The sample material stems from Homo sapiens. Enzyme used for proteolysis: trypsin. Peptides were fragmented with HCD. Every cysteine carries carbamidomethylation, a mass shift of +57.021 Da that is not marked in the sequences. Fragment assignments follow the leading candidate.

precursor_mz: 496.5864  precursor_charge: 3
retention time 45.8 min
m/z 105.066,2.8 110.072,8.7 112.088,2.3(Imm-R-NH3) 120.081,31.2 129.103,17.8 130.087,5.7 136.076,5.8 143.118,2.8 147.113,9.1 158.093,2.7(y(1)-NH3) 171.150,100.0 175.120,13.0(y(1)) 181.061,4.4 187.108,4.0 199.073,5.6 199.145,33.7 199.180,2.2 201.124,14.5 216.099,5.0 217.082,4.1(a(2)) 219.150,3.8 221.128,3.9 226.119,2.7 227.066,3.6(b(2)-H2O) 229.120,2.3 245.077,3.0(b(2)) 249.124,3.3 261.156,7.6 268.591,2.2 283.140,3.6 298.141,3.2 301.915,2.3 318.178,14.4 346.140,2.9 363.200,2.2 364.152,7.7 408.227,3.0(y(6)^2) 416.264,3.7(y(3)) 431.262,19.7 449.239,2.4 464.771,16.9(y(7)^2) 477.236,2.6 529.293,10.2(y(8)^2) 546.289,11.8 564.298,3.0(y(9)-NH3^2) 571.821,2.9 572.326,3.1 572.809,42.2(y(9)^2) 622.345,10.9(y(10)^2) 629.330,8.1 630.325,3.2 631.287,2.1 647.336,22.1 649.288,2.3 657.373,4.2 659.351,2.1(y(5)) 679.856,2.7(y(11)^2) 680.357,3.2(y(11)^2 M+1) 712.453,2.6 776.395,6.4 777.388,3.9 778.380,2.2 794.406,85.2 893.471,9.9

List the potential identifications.
EDVSELRNELQR (confidence 99%)
Likely also present: VVFTDLGNK, 2+, precursor 496.77. Ions: 147.113: y(1); 199.145: b(2); 261.156: y(2); 318.178: y(3); 431.262: y(4); 546.289: y(5); 647.336: y(6); 794.406: y(7); 893.471: y(8)